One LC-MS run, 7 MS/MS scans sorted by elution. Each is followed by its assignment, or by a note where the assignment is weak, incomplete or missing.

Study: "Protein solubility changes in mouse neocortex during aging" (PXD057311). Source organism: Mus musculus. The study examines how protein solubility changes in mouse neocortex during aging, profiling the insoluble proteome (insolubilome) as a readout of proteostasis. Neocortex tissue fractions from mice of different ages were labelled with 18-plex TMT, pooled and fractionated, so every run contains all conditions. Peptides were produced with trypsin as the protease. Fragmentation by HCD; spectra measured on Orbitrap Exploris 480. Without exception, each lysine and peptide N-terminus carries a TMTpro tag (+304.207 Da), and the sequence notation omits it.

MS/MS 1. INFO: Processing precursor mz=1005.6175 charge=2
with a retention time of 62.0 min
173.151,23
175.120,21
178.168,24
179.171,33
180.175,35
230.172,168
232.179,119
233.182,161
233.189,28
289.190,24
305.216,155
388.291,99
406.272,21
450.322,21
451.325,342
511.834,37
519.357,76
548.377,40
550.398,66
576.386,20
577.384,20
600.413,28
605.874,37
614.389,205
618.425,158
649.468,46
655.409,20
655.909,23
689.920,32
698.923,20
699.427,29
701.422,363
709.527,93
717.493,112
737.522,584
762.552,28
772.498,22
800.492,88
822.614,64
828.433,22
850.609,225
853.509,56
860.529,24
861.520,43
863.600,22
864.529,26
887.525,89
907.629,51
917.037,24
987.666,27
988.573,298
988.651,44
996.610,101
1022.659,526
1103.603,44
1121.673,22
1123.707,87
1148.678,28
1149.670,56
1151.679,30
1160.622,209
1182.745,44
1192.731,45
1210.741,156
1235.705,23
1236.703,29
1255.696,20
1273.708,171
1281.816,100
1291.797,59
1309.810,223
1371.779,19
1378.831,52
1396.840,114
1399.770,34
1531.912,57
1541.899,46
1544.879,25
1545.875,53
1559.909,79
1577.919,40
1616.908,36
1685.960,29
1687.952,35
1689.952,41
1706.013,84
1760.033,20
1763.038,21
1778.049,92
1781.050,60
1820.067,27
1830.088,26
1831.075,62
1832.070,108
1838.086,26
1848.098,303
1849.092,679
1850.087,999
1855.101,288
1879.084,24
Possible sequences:
  KIGDTSVSYK 0.99
Chemical formula: C72[13C]21H155N15[15N]6O26
Error: +11.2 ppm
Neutral mass: 2009.220 Da
Assignments: 451.325 is y1 | 614.389 is y2 | 701.422 is y3 | 800.492 is y4 | 887.525 is y5 | 988.573 is y6 | 1103.603 is y7 | 1160.622 is y8 | 1273.708 is y9 | 737.522 is b1 | 850.609 is b2 | 907.629 is b3 | 1022.659 is b4 | 1123.707 is b5 | 1210.741 is b6 | 605.874 is b6^2 | 1309.810 is b7 | 655.409 is b7^2 | 1396.840 is b8 | 698.923 is b8^2 | 1559.909 is b9 | 1255.696 is y9-18 | 1192.731 is b6-18 | 1291.797 is b7-18 | 1378.831 is b8-18 | 689.920 is b8-18^2 | 1541.899 is b9-18 | 709.527 is a1 | 822.614 is a2 | 1182.745 is a6 | 1281.816 is a7 | 1531.912 is a9 | 996.610 is precursor-18^2 | 305.216 is cleaved tag | 655.909 is b7^2 iso1 | 699.427 is b8^2 iso1

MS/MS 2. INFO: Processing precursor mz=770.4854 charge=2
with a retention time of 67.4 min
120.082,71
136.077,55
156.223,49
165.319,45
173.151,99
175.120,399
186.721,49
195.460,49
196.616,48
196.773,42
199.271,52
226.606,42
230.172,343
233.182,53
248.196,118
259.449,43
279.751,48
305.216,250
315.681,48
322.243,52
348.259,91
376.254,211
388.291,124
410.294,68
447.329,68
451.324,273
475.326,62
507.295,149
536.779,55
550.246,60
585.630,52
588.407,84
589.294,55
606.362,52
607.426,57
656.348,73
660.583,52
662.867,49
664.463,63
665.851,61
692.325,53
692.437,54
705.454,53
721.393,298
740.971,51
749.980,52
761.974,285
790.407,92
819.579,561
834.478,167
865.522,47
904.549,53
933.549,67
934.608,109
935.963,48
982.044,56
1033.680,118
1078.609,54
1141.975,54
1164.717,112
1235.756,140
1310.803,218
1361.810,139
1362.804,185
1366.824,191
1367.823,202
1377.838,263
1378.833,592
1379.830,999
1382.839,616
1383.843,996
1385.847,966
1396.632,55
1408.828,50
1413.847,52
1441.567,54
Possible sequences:
  AMVDIVKR 0.99
Chemical formula: C56[13C]14H124N14[15N]4O17S
Error: +6.4 ppm
Neutral mass: 1538.956 Da
Assignments: 175.120 is y1 | 607.426 is y2 | 819.579 is y4 | 410.294 is y4^2 | 934.608 is y5 | 1033.680 is y6 | 1164.717 is y7 | 376.254 is b1 | 507.295 is b2 | 606.362 is b3 | 721.393 is b4 | 834.478 is b5 | 933.549 is b6 | 348.259 is a1 | 761.974 is precursor-17^2 | 305.216 is cleaved tag

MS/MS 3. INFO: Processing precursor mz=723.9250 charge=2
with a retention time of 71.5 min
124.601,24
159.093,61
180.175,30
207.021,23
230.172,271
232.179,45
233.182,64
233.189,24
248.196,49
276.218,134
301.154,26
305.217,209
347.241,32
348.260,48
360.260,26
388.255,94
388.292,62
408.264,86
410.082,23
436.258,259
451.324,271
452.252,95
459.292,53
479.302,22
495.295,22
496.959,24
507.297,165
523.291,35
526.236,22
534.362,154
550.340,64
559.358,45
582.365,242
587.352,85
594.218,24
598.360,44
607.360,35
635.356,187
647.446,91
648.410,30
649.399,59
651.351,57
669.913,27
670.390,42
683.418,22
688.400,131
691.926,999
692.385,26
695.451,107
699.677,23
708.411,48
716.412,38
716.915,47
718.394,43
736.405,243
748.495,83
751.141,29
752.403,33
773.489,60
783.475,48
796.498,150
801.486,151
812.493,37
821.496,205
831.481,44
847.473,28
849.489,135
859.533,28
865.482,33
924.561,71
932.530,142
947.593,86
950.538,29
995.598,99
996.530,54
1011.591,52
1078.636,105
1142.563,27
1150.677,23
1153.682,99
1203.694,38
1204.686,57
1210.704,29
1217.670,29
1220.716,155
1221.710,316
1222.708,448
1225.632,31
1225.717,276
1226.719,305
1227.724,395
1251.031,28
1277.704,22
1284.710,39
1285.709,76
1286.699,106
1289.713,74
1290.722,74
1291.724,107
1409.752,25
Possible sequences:
  MAQTIM[Oxidation]K 0.55
  M[Oxidation]AQTIMK 0.45
Neutral mass: 1445.835 Da
Assignments (best match): 451.324 is y1 | 598.360 is y2 | 812.493 is y4 | 1011.591 is y6 | 436.258 is b1 | 507.297 is b2 | 635.356 is b3 | 736.405 is b4 | 849.489 is b5 | 996.530 is b6 | 534.362 is y2-64 | 647.446 is y3-64 | 748.495 is y4-64 | 947.593 is y6-64 | 718.394 is b4-18 | 831.481 is b5-18 | 932.530 is b6-64 | 408.264 is a1 | 479.302 is a2 | 607.360 is a3 | 708.411 is a4 | 821.496 is a5 | 691.926 is precursor-64^2 | 305.217 is cleaved tag

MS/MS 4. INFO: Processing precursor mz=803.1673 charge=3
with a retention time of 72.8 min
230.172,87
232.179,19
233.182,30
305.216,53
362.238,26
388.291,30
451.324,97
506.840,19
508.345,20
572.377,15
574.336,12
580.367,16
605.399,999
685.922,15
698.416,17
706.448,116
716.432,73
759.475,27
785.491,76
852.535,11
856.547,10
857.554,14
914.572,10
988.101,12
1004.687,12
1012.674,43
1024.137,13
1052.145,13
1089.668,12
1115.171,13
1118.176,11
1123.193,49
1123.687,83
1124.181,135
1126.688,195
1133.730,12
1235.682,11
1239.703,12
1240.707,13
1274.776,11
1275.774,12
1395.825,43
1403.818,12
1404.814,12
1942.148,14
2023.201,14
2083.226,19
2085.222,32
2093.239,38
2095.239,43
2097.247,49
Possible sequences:
  GPLKEFDKEK 0.90
Chemical formula: C86[13C]28H187N17[15N]8O29
Error: +7.1 ppm
Neutral mass: 2406.480 Da
Assignments: 451.324 is y1 | 580.367 is y2 | 1012.674 is y3 | 506.840 is y3^2 | 1274.776 is y5 | 1403.818 is y6 | 362.238 is b1 | 572.377 is b3 | 1004.687 is b4 | 1133.730 is b5 | 1395.825 is b7 | 698.416 is b7^2 | 914.572 is b8^2 | 305.216 is cleaved tag | 1275.774 is y5 iso1 | 1404.814 is y6 iso1

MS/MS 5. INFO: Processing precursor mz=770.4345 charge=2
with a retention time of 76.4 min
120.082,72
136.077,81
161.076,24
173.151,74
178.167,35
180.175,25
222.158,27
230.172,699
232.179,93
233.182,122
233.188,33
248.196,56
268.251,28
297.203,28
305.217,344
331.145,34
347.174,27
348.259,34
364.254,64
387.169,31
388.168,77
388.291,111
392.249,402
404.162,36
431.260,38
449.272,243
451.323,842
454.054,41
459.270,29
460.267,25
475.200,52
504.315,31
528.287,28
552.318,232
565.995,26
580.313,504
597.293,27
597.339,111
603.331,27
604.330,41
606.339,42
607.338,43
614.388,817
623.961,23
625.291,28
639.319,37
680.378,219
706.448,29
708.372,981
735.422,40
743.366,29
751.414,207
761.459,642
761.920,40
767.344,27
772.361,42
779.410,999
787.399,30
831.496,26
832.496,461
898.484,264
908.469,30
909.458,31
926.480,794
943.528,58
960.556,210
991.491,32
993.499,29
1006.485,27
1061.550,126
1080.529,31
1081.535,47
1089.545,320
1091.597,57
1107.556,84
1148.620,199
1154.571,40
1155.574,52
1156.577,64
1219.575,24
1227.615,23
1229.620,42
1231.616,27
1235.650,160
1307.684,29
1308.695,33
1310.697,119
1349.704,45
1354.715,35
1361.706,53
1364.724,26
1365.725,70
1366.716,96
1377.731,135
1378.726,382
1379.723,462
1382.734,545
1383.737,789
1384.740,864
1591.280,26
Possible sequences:
  SGMQAFYK 0.99
Chemical formula: C58[13C]14H112N12[15N]4O18S
Error: +8.6 ppm
Neutral mass: 1538.854 Da
Assignments: 451.323 is y1 | 614.388 is y2 | 761.459 is y3 | 832.496 is y4 | 960.556 is y5 | 1091.597 is y6 | 1148.620 is y7 | 392.249 is b1 | 449.272 is b2 | 580.313 is b3 | 708.372 is b4 | 779.410 is b5 | 926.480 is b6 | 1089.545 is b7 | 943.528 is y5-17 | 431.260 is b2-18 | 908.469 is b6-18 | 909.458 is b6-17 | 364.254 is a1 | 552.318 is a3 | 680.378 is a4 | 751.414 is a5 | 898.484 is a6 | 1061.550 is a7 | 761.920 is precursor-17^2 | 331.145 is internal MQA | 347.174 is internal QAF | 388.168 is internal GMQA | 120.082 is F immonium | 136.077 is Y immonium | 305.217 is cleaved tag

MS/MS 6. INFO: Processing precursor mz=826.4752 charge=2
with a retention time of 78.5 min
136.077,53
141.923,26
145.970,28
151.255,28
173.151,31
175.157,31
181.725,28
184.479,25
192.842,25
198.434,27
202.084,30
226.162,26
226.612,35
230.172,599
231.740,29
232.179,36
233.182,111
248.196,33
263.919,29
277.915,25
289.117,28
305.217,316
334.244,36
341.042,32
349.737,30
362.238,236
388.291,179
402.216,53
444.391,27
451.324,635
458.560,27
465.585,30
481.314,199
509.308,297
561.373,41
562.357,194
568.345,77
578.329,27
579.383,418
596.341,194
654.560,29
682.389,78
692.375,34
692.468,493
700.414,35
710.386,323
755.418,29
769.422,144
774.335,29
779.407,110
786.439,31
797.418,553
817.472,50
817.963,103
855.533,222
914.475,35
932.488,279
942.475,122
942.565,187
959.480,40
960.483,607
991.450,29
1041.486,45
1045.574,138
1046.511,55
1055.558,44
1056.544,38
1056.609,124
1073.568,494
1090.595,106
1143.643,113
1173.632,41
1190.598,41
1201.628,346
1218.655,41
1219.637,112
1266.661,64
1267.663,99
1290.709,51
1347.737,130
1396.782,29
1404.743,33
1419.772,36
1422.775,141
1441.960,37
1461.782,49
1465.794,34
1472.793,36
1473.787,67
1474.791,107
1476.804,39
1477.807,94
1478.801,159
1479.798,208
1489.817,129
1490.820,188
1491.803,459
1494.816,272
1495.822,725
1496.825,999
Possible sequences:
  GFSNSYLQK 0.99
Chemical formula: C63[13C]14H120N14[15N]4O21
Error: +8.0 ppm
Neutral mass: 1650.936 Da
Assignments: 451.324 is y1 | 579.383 is y2 | 692.468 is y3 | 855.533 is y4 | 942.565 is y5 | 1056.609 is y6 | 1143.643 is y7 | 1290.709 is y8 | 362.238 is b1 | 509.308 is b2 | 596.341 is b3 | 710.386 is b4 | 797.418 is b5 | 960.483 is b6 | 1073.568 is b7 | 1201.628 is b8 | 561.373 is y2-18 | 562.357 is y2-17 | 578.329 is b3-18 | 692.375 is b4-18 | 779.407 is b5-18 | 942.475 is b6-18 | 1055.558 is b7-18 | 1056.544 is b7-17 | 334.244 is a1 | 481.314 is a2 | 568.345 is a3 | 682.389 is a4 | 769.422 is a5 | 932.488 is a6 | 1045.574 is a7 | 1173.632 is a8 | 817.472 is precursor-18^2 | 817.963 is precursor-17^2 | 202.084 is internal SN | 289.117 is internal SNS | 136.077 is Y immonium | 305.217 is cleaved tag

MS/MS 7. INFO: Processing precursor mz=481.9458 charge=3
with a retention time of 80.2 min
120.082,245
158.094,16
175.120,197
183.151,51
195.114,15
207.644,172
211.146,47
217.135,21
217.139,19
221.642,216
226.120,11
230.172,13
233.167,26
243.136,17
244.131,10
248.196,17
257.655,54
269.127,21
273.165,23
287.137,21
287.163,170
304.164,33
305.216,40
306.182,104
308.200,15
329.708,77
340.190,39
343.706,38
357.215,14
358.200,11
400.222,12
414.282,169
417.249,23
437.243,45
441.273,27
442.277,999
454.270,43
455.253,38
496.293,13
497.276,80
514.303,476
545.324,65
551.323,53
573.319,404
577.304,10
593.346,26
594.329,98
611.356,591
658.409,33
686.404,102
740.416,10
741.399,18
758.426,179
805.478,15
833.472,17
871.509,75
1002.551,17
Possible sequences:
  HMLFPPLER 0.99
Chemical formula: C61[13C]7H107N15[15N]2O15S
Error: +8.8 ppm
Neutral mass: 1442.816 Da
Assignments: 175.120 is y1 | 304.164 is y2 | 417.249 is y3 | 514.303 is y4 | 257.655 is y4^2 | 611.356 is y5 | 306.182 is y5^2 | 758.426 is y6 | 871.509 is y7 | 1002.551 is y8 | 442.277 is b1 | 221.642 is b1^2 | 573.319 is b2 | 287.163 is b2^2 | 686.404 is b3 | 343.706 is b3^2 | 833.472 is b4 | 158.094 is y1-17 | 287.137 is y2-17 | 400.222 is y3-17 | 496.293 is y4-18 | 497.276 is y4-17 | 593.346 is y5-18 | 594.329 is y5-17 | 740.416 is y6-18 | 741.399 is y6-17 | 414.282 is a1 | 545.324 is a2 | 658.409 is a3 | 805.478 is a4 | 183.151 is internal PL-28 | 195.114 is internal PP | 211.146 is internal PL | 243.136 is internal LE | 308.200 is internal PPL | 340.190 is internal PLE | 437.243 is internal PPLE | 120.082 is F immonium | 305.216 is cleaved tag